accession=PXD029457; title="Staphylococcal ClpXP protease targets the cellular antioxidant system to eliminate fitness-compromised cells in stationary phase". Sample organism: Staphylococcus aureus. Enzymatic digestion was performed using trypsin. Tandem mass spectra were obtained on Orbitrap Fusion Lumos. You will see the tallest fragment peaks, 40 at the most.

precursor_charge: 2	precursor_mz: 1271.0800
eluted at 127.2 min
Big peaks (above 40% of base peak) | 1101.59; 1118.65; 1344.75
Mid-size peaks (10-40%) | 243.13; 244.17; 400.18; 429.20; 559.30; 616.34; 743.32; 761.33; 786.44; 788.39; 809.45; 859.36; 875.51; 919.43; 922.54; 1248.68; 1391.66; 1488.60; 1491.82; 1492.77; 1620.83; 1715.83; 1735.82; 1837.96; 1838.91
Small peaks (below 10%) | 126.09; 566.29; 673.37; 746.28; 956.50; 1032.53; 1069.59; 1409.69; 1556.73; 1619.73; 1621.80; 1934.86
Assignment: LEDAIEADQTFEM[Oxidation]LMGDVVENR (0.90)
Modified residues: oxidation on M13; Molecular formula: C106H169N27O41S2; Mass error: +1.7 ppm; Matched intensity: 14%; Observed mass: 2540.145 Da; Order not fixed by the main ion series: L1-E2, D3-A4, I5-M13, G16-D17, V18-R22
Explained peaks:
243.13 → b2
429.20 → b4
616.34 → y5
788.39 → y7
919.43 → y8
1032.53 → y9
1391.66 → y12-CH4SO